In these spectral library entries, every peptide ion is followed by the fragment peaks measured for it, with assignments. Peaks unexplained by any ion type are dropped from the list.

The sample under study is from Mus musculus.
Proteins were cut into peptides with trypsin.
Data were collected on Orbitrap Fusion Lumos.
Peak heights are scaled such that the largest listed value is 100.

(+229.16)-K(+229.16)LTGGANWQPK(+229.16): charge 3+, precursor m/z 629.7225
159.092	26	imm W
230.171	40	whole tag
237.168	5	y2^2
294.218	5	b1^2
350.760	4	b2^2
376.276	27	y1
401.284	4	b3^2
429.795	4	b4^2
458.306	13	b5^2
473.329	100	y2
493.824	14	b6^2
550.846	47	b7^2
559.434	3	a1
583.377	5	y3-18
584.362	14	y3-17
587.429	10	b1
601.388	4	y3
624.045	4	parent-17^3
635.376	2	b8-17^2
643.886	12	b8^2
699.401	3	b9-17^2
700.513	5	b2
707.915	4	b9^2
787.468	2	y4
801.561	3	b3
858.582	3	b4
915.603	6	b5
958.645	6	a6
986.640	7	b6
1072.688	4	a7
1100.683	19	b7
1258.769	4	a8
1286.764	3	b8
Chance of being right: 0.99

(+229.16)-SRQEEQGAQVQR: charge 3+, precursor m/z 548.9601
158.093	18	y1-17
175.119	100	y1
228.135	6	int. QV
230.171	18	whole tag
237.156	14	b2^2
257.125	8	int. QGA
286.151	17	y2-17
292.672	8	b3-17^2
303.178	14	y2
365.707	11	b4^2
402.247	17	y3
430.228	21	b5^2
456.277	21	b2-17
473.304	13	b2
494.257	17	b6^2
513.279	7	y4-17
522.768	45	b7^2
530.305	17	y4
543.285	12	parent-17^3
558.286	53	b8^2
584.336	25	b3-17
601.342	14	y5
622.316	82	b9^2
658.364	49	y6
671.850	7	b10^2
713.379	24	b4-17
769.396	18	y7-17
786.422	29	y7
842.421	14	b5-17
915.464	22	y8
1087.571	9	a8
1115.563	12	b8
1172.564	7	y10
1243.623	6	b9
Chance of being right: 0.99